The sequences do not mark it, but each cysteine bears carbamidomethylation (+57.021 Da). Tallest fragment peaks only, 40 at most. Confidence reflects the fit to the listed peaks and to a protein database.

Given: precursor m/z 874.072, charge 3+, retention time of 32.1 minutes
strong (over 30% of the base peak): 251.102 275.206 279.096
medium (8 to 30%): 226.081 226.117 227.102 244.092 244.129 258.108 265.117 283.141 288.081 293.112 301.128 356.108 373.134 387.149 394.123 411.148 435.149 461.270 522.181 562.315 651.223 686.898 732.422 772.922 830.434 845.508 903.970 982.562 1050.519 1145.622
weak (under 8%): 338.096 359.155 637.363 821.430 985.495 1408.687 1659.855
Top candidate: DYDQEYFDGDVKYHLGLTADKK 0.99
Elemental formula: C118H170N28O40 | Share of listed intensity explained: 86% | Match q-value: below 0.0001 | Precursor neutral mass: 2619.194 Da | Residues the ladder does not order: D1-Y2, G9-D10, G16-L17, A19-D20
Fragment ions: {"a2": 251.102, "y2": 275.206, "b2": 279.096, "y10": 1145.622, "y7": 732.422, "internal DQ": 244.092, "y9": 982.562, "y8": 845.508, "b3": 394.123, "internal DGD": 288.081, "internal DQE": 373.134, "internal DGDV": 387.149, "y12²⁺": 686.898, "y5": 562.315, "internal EY": 293.112, "internal DK": 244.129, "internal FDGD": 435.149, "b5": 651.223, "y16²⁺": 903.970, "y14²⁺": 772.922, "y15²⁺": 830.434, "internal EY-CO": 265.117, "b4": 522.181, "y4": 461.270, "internal YH": 301.128, "internal QE": 258.108, "y15-H2O²⁺": 821.430, "y15": 1659.855, "y17²⁺": 985.495, "y11²⁺": 637.363}

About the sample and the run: The sample under study is from Flavobacterium johnsoniae UW101. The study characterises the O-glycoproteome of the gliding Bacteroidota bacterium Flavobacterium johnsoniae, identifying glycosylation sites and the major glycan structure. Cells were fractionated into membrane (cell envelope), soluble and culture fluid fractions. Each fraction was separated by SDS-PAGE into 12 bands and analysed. Sample conditions: strain: UW101; material: soluble fraction; extract: SDS-PAGE gel bands, trypsin digest. The digesting enzyme was trypsin. Spectra were acquired on Orbitrap Fusion Lumos.